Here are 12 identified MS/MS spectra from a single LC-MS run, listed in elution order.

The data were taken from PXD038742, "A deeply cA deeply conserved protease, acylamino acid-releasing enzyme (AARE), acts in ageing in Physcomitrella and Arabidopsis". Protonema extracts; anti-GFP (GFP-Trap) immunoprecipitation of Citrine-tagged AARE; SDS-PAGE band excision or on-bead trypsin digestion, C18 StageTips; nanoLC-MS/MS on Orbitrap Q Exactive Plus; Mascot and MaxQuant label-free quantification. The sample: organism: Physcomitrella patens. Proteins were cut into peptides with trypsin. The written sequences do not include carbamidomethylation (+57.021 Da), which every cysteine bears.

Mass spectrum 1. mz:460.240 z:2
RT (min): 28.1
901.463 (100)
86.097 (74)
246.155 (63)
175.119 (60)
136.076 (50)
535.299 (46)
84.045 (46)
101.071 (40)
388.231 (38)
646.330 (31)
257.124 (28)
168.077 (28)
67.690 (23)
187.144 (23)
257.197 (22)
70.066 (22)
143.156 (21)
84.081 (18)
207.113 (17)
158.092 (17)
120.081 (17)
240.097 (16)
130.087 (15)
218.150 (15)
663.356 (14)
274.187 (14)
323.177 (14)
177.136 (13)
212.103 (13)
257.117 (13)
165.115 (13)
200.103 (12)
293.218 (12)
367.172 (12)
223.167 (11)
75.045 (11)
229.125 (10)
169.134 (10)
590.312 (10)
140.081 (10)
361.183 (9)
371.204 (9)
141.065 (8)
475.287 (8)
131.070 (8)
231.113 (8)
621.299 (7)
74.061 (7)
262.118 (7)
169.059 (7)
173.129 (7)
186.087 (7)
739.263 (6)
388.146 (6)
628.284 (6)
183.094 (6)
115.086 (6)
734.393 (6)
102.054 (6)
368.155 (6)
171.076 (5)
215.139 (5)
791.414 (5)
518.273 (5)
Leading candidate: QGAQFNVR (confidence 99%)
Formula: C39H62N14O12; Observed mass: 918.465 Da
Fragment assignments: 84.05: Imm-Q-NH3 | 101.07: a1+ | 120.08: Imm-F | 158.09: a2+ | 168.08: b2-H2O+ | 169.06: b2-NH3+ | 175.12: y1+ | 186.09: b2+ | 240.10: b3-NH3+ | 257.12: b3+ | 274.19: y2+ | 367.17: b4-H2O+ | 368.16: b4-NH3+ | 371.20: y3-NH3+ | 388.23: y3+ | 518.27: y4-NH3+ | 535.30: y4+ | 628.28: b6-H2O+ | 646.33: y5-NH3+ | 663.36: y5+ | 734.39: y6+ | 791.41: y7+

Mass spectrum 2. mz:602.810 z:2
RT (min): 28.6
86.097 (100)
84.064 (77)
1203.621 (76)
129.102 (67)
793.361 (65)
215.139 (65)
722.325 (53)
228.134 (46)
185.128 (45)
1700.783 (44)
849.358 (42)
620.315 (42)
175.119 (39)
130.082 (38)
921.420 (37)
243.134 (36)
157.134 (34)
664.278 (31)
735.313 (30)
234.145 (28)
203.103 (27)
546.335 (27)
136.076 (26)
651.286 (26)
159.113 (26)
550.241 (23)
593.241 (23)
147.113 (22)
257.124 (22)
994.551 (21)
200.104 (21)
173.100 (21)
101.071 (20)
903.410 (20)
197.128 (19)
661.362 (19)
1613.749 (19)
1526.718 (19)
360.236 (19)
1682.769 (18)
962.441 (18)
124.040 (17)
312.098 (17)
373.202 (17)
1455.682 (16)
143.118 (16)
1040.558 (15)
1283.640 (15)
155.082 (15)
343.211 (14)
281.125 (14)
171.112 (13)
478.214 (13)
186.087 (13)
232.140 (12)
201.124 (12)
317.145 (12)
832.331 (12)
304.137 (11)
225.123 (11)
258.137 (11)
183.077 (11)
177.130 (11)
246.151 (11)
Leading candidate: ALVQAATSAGCR (confidence 99%)
Formula: C48H85N17O17S; Observed mass: 1203.605 Da
Fragment assignments: 86.10: Imm-L/I | 101.07: Imm-Q | 157.13: a2+ | 175.12: y1+ | 185.13: b2+ | 317.15: y6-H2O++ | 550.24: y5+ | 651.29: y6+ | 722.33: y7+ | 793.36: y8+ | 903.41: y9-H2O+ | 921.42: y9+

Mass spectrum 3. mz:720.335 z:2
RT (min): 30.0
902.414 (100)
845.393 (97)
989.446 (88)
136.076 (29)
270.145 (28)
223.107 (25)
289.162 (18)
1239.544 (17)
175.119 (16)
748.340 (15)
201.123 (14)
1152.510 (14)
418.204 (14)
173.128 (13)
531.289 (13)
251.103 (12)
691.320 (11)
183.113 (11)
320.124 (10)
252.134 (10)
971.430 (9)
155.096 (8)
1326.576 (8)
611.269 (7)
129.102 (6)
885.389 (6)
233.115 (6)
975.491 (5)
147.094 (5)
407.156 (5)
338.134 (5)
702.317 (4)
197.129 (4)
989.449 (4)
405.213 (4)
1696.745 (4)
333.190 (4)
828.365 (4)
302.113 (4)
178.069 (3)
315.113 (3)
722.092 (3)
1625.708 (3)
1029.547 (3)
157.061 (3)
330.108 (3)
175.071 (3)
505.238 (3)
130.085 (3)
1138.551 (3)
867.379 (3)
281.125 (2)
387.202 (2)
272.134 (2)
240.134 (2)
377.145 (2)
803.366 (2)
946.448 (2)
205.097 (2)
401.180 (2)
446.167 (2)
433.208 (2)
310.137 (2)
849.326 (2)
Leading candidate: LSSYSGPGCIENR (confidence 99%)
Formula: C59H94N18O22S; Observed mass: 1438.655 Da
Fragment assignments: 136.08: Imm-Y | 157.06: SS-H2O internal | 173.13: a2+ | 175.07: SS internal | 175.12: y1+ | 183.11: b2-H2O+ | 201.12: b2+ | 223.11: SY-CO internal | 251.10: SY internal | 270.15: b3-H2O+ | 272.13: y2-NH3+ | 289.16: y2+ | 315.11: PGC internal | 320.12: SSY-H2O internal | 338.13: SSY internal | 401.18: y3-NH3+ | 418.20: y3+ | 433.21: b4-H2O+ | 531.29: y4+ | 611.27: y11-H2O++ | 691.32: y5+ | 748.34: y6+ | 828.37: y7-NH3+ | 845.39: y7+ | 885.39: y8-NH3+ | 902.41: y8+ | 971.43: y9-H2O+ | 989.45: y9+ | 1152.51: y10+ | 1239.54: y11+ | 1326.58: y12+

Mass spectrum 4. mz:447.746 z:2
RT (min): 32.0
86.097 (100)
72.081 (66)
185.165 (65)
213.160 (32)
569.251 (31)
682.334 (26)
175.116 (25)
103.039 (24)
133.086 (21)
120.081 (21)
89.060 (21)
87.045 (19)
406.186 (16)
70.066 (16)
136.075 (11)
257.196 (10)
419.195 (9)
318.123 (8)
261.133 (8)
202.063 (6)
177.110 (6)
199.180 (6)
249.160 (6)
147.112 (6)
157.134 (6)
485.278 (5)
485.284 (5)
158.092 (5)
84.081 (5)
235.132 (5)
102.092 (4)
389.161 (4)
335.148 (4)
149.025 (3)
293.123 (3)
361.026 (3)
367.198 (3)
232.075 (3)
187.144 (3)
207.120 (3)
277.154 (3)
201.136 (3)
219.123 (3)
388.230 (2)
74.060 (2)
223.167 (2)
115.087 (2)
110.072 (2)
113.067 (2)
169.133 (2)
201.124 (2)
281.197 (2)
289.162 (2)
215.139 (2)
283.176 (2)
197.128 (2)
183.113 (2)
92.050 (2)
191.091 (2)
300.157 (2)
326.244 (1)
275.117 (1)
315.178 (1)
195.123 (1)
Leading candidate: VLLYACR (confidence 99%)
Formula: C40H67N11O10S; Observed mass: 893.477 Da
Fragment assignments: 72.08: Imm-V | 86.10: Imm-L/I | 136.08: Imm-Y | 158.09: y1-NH3+ | 175.12: y1+ | 185.17: a2+ | 213.16: b2+ | 232.08: AC internal | 249.16: LY-CO internal | 277.15: LY internal | 318.12: y2-NH3+ | 326.24: b3+ | 335.15: y2+ | 389.16: y3-NH3+ | 406.19: y3+ | 569.25: y4+ | 682.33: y5+

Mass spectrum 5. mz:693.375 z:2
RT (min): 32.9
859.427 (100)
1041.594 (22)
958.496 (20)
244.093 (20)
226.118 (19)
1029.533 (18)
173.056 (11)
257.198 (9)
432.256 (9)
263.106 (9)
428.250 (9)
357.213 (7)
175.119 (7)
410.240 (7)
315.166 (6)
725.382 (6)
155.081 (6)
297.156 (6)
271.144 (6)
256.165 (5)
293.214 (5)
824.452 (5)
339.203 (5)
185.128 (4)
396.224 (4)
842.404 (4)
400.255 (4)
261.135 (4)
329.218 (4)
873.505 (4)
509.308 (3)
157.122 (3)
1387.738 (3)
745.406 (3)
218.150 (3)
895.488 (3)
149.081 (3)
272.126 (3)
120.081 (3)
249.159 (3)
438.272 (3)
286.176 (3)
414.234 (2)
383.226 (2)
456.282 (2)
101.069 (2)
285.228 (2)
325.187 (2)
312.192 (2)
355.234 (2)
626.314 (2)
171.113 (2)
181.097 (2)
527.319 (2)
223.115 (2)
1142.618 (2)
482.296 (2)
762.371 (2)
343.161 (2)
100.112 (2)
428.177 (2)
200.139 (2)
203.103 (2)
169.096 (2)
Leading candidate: ATALAVPTNDSAVR (confidence 99%)
Formula: C58H100N18O21; Observed mass: 1384.735 Da
Fragment assignments: 155.08: b2-H2O+ | 171.11: AV internal | 175.12: y1+ | 185.13: AL internal | 226.12: b3-H2O+ | 256.17: ALA internal | 286.18: TAL internal | 329.22: a4+ | 339.20: b4-H2O+ | 355.23: ALAV internal | 357.21: b4+ | 400.26: a5+ | 410.24: b5-H2O+ | 428.18: PTND internal | 428.25: b5+ | 432.26: y4+ | 509.31: b6-H2O+ | 527.32: b6+ | 762.37: y7+ | 842.40: y8-NH3+ | 859.43: y8+ | 958.50: y9+ | 1029.53: y10+ | 1142.62: y11+

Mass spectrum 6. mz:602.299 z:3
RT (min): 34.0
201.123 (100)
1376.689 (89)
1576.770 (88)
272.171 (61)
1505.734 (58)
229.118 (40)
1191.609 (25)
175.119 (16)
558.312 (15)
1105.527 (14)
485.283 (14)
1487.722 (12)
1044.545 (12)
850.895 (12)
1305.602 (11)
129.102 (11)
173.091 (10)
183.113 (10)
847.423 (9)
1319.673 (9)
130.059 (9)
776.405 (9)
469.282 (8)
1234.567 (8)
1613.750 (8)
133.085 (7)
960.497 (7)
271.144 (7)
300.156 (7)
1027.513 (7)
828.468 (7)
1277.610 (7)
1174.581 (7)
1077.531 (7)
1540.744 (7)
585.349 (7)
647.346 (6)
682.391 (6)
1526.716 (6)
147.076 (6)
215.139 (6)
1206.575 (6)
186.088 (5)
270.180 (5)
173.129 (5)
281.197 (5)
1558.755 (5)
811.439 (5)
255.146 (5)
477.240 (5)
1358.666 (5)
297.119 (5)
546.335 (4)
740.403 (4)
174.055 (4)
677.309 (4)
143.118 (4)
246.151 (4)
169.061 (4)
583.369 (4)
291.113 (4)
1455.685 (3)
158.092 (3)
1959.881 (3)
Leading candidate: DLAEGQFSEATVREPR (confidence 99%)
Formula: C76H121N23O28; Observed mass: 1803.875 Da
Fragment assignments: 158.09: y1-NH3+ | 173.09: AT internal | 175.12: y1+ | 186.09: GQ internal | 201.12: a2+ | 229.12: b2+ | 255.15: y2-NH3+ | 272.17: y2+ | 300.16: b3+ | 740.40: y6-NH3+ | 811.44: y7-NH3+ | 828.47: y7+ | 1027.51: y9-NH3+ | 1044.55: y9+ | 1174.58: y10-NH3+ | 1191.61: y10+ | 1319.67: y11+ | 1376.69: y12+ | 1487.72: y13-H2O+ | 1505.73: y13+ | 1558.76: y14-H2O+ | 1576.77: y14+ | 1613.75: b15-NH3+

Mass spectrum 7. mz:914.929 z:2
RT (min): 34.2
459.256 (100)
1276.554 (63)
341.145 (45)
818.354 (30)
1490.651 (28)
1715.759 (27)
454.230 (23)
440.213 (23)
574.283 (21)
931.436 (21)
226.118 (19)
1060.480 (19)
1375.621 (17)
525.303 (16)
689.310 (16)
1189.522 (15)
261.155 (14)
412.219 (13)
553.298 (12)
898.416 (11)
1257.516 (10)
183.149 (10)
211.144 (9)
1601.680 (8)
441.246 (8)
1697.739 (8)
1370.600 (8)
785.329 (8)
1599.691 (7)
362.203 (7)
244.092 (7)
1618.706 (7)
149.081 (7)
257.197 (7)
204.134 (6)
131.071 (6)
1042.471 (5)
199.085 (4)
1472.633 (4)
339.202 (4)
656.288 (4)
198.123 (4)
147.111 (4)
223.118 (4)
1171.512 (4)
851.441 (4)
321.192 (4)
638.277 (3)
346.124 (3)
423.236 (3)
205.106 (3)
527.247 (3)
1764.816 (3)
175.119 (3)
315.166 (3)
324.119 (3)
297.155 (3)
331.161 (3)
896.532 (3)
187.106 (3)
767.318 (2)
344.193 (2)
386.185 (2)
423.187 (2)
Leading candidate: LPQDVSEEIEDDPTGGK (confidence 99%)
Formula: C76H121N19O33; Observed mass: 1827.843 Da
Fragment assignments: 147.11: y1+ | 183.15: a2+ | 187.11: y2-NH3+ | 198.12: PQ-CO internal | 204.13: y2+ | 211.14: b2+ | 226.12: PQ internal | 244.09: QD internal | 261.16: y3+ | 321.19: b3-H2O+ | 339.20: b3+ | 341.15: PQD internal | 344.19: y4-H2O+ | 346.12: SEE internal | 362.20: y4+ | 440.21: PQDV internal | 441.25: y5-H2O+ | 454.23: b4+ | 459.26: y5+ | 525.30: a5+ | 527.25: PQDVS internal | 553.30: b5+ | 574.28: y6+ | 656.29: PQDVSE internal | 689.31: y7+ | 818.35: y8+ | 898.42: b8+ | 931.44: y9+ | 1042.47: y10-H2O+ | 1060.48: y10+ | 1171.51: y11-H2O+ | 1189.52: y11+ | 1276.55: y12+ | 1370.60: b12+ | 1375.62: y13+ | 1472.63: y14-H2O+ | 1490.65: y14+ | 1601.68: y15-NH3+ | 1618.71: y15+ | 1697.74: y16-H2O+ | 1715.76: y16+

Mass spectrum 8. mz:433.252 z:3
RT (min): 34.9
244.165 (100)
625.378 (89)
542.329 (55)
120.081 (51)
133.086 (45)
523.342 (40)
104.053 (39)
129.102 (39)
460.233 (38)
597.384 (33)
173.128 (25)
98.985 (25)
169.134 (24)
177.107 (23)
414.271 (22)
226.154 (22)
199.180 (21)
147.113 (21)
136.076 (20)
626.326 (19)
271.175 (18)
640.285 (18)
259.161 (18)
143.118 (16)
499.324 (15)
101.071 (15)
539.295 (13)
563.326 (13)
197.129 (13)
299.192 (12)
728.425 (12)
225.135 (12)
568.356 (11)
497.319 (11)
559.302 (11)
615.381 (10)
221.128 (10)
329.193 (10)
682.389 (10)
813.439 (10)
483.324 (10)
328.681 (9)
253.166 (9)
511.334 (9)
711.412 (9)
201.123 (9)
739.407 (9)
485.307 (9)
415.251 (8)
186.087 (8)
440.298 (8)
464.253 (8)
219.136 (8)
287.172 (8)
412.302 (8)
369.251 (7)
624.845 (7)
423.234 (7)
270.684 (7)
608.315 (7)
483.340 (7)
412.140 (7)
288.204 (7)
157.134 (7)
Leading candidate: LRGIAGGMGAGLPK (confidence 99%)
Formula: C56H100N18O15S; Observed mass: 1296.734 Da
Fragment assignments: 104.05: Imm-M | 129.10: y1-H2O+ | 147.11: y1+ | 186.09: AGG internal | 226.15: y2-H2O+ | 244.17: y2+ | 253.17: b2-NH3+ | 412.30: a4+ | 414.27: y4+ | 440.30: b4+ | 483.34: a5+ | 485.31: y5+ | 511.33: b5+ | 542.33: y6+ | 568.36: b6+ | 597.38: a7+ | 625.38: b7+ | 813.44: b9+

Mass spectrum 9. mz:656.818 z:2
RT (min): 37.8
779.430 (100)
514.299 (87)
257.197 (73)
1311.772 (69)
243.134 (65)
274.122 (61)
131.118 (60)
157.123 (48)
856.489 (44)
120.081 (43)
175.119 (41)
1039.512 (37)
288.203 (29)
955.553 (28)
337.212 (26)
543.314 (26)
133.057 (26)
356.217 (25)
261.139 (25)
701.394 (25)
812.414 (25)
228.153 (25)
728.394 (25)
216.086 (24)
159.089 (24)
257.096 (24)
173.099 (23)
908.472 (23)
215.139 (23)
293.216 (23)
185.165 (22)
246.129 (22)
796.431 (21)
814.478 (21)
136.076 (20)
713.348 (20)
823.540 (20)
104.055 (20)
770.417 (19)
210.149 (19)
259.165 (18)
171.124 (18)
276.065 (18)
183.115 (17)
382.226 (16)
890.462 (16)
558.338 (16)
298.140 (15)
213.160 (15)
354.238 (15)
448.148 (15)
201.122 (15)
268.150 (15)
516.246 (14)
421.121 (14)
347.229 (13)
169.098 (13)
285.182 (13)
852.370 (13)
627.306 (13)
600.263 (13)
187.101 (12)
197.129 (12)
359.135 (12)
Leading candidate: LCMEPTSFTVK (confidence 90%)
Formula: C57H93N13O18S2; Observed mass: 1311.621 Da
Fragment assignments: 104.06: Imm-M | 120.08: Imm-F | 246.13: a2+ | 274.12: b2+ | 347.23: y3+ | 779.43: y7+ | 890.46: y8-H2O+ | 908.47: y8+ | 1039.51: y9+

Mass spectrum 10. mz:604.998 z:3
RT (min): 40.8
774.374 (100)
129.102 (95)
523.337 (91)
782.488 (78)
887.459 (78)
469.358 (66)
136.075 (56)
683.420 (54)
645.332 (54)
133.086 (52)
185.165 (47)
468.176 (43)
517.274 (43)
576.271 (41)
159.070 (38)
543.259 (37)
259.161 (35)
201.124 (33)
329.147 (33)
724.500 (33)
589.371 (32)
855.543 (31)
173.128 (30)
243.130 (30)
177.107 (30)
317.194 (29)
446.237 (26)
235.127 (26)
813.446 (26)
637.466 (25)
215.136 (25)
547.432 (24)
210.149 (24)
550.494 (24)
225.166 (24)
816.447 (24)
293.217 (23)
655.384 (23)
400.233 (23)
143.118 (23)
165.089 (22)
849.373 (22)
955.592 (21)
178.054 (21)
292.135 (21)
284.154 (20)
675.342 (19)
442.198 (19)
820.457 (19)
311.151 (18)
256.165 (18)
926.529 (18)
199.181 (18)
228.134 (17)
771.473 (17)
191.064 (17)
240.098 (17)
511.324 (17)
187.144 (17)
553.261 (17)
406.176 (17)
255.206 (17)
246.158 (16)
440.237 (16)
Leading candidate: LKDITNQLLEQAEAAR (confidence 99%)
Formula: C77H133N23O27; Observed mass: 1811.972 Da
Fragment assignments: 246.16: y2+ | 317.19: y3+ | 446.24: y4+ | 517.27: y5+ | 645.33: y6+ | 774.37: y7+ | 813.45: b7+ | 887.46: y8+ | 926.53: b8+

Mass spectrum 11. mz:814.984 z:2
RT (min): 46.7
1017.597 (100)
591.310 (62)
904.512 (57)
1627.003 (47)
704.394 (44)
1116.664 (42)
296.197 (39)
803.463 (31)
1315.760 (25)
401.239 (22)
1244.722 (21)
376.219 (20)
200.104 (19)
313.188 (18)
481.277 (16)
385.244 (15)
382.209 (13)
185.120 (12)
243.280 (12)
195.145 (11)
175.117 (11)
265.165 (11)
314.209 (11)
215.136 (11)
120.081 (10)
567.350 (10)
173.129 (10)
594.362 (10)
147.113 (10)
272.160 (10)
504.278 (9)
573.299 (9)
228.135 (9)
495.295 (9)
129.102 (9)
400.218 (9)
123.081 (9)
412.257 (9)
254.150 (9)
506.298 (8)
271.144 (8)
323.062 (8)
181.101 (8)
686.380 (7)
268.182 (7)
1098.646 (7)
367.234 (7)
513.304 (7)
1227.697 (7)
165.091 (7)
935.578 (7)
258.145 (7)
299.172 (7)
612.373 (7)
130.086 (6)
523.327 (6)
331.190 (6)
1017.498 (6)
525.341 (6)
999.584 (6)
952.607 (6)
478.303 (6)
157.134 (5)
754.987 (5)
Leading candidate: LSIAQVLTVISQTQK (confidence 99%)
Formula: C72H129N19O23; Observed mass: 1627.953 Da
Fragment assignments: 129.10: y1-H2O+ | 130.09: y1-NH3+ | 147.11: y1+ | 173.13: a2+ | 200.10: AQ internal | 228.14: QV internal | 254.15: SIA-H2O internal | 258.15: y2-NH3+ | 272.16: SIA internal | 296.20: b3-H2O+ | 299.17: AQV internal | 313.19: IAQ internal | 314.21: b3+ | 367.23: b4-H2O+ | 376.22: y3+ | 385.24: b4+ | 400.22: SIAQ internal | 401.24: TVIS internal | 412.26: IAQV internal | 495.30: b5-H2O+ | 504.28: y4+ | 513.30: b5+ | 573.30: y5-H2O+ | 591.31: y5+ | 594.36: b6-H2O+ | 612.37: b6+ | 686.38: y6-H2O+ | 704.39: y6+ | 803.46: y7+ | 904.51: y8+ | 999.58: y9-H2O+ | 1017.60: y9+ | 1098.65: y10-H2O+ | 1116.66: y10+ | 1227.70: y11-NH3+ | 1244.72: y11+ | 1315.76: y12+

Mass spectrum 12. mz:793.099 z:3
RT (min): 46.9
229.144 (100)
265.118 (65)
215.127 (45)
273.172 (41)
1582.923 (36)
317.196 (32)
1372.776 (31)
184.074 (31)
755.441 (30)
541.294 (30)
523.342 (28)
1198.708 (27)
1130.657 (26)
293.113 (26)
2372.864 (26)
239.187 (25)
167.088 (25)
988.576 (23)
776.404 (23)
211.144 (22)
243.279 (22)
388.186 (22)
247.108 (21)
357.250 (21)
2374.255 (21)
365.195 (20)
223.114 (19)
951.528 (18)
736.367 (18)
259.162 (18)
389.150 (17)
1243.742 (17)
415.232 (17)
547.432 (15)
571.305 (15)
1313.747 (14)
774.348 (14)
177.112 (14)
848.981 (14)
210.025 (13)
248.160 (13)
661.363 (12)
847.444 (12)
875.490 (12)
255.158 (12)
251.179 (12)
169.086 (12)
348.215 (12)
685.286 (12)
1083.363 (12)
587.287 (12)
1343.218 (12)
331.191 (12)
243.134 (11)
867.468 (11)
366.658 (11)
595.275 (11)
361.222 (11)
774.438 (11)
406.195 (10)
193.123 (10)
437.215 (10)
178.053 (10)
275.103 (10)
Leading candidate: EYLAGFNPIEIELVREFPIK (confidence 90%)
Formula: C113H173N25O31; Observed mass: 2376.275 Da
Fragment assignments: 265.12: a2+ | 275.10: b2-H2O+ | 293.11: b2+ | 357.25: y3+ | 388.19: b3-H2O+ | 406.20: b3+ | 848.98: y14++ | 1130.66: y9+ | 1243.74: y10+ | 1372.78: y11+ | 1582.92: y13+